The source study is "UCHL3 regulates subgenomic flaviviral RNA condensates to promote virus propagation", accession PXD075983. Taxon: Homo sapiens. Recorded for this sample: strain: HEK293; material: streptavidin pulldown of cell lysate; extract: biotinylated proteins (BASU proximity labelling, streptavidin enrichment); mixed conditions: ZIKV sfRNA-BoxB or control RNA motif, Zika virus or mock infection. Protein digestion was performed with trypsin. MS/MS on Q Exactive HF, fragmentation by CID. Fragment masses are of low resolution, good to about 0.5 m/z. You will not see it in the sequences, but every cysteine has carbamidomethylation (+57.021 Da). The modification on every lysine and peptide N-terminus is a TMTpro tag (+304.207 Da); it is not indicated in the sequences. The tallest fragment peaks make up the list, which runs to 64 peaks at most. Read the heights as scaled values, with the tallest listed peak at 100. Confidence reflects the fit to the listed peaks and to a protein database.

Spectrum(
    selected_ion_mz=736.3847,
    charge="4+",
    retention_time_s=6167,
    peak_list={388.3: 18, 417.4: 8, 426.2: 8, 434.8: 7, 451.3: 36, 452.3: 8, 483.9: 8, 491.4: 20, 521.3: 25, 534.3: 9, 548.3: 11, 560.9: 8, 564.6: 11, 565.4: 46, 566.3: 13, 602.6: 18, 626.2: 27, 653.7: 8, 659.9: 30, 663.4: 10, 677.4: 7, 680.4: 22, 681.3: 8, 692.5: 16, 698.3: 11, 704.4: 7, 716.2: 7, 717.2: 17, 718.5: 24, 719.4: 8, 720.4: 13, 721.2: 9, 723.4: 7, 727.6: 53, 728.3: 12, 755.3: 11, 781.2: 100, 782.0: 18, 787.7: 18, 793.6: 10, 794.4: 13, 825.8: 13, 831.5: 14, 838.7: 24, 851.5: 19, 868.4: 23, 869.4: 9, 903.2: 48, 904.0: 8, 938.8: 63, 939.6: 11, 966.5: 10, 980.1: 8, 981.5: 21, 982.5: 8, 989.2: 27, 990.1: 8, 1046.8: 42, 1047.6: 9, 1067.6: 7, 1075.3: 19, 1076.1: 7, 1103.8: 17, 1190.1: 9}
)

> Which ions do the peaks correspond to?
451.3: y1
565.4: y2
680.4: y3
794.4: y5
851.5: y6
426.2: y6++
966.5: y7
483.9: y7++
1067.6: y8
534.3: y8++
868.4: b5
434.8: b5++
781.2: b8++
838.7: b9++
903.2: b10++
938.8: b11++
989.2: b12++
1046.8: b13++
1075.3: b14++
1103.8: b15++
663.4: y3-NH3
720.4: y4-NH3
560.9: y9-H2O++
980.1: b12-H2O++
981.5: b6 or y13++
566.3: y2 M+1
681.3: y3 M+1
869.4: b5 M+1

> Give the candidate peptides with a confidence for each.
FGTEELFKDEATDGGGDNK, secure, 99%

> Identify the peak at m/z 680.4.
The peak at m/z 680.4 is y3: the last 3 residues (DNK), charge 1+.

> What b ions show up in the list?
b5, b8, b9, b10, b11, b12, b13, b14 and b15.